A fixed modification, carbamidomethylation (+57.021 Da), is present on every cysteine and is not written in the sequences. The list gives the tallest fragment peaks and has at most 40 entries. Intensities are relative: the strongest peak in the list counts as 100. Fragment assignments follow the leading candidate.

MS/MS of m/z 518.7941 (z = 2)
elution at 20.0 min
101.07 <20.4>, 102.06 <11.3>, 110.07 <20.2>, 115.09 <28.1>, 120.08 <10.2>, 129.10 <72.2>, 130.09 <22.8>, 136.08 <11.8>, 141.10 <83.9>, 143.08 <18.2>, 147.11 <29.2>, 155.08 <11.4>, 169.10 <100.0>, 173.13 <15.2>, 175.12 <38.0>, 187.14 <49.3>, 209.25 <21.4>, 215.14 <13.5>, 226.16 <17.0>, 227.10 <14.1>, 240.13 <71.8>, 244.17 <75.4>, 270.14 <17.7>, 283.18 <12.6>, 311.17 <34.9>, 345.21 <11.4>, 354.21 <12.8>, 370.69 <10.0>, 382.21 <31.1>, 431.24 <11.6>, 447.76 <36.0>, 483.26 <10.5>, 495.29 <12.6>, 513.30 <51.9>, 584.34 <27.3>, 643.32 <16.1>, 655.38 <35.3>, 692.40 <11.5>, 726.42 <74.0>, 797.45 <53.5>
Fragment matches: 147.11 is y1, 244.17 is y2, 345.21 is y3, 513.30 is y5, 584.34 is y6, 655.38 is y7, 726.42 is y8, 797.45 is y9, 447.76 is y10²⁺, 143.08 is b2, 240.13 is b3, 311.17 is b4, 382.21 is b5, 129.10 is y1-H2O, 130.09 is y1-NH3, 226.16 is y2-H2O, 495.29 is y5-H2O, 115.09 is a2, 283.18 is a4, 354.21 is a5, 141.10 is internal AP-CO, 169.10 is internal AP, 270.14 is internal PAT
Putative peptide: AAPAAAAPATPK (confidence 99%)
Modifications: none; Formula: C46H77N13O14; Precursor mass error: +2.3 ppm; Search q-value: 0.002; Precursor neutral mass: 1035.574 Da; Termini: one end was not made by the enzyme

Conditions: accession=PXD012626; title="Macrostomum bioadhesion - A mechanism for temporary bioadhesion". Species: Macrostomum lignano. Experimental condition: strain: DV1. Digestion enzyme: trypsin. Recorded with HCD fragmentation (instrument: Q Exactive).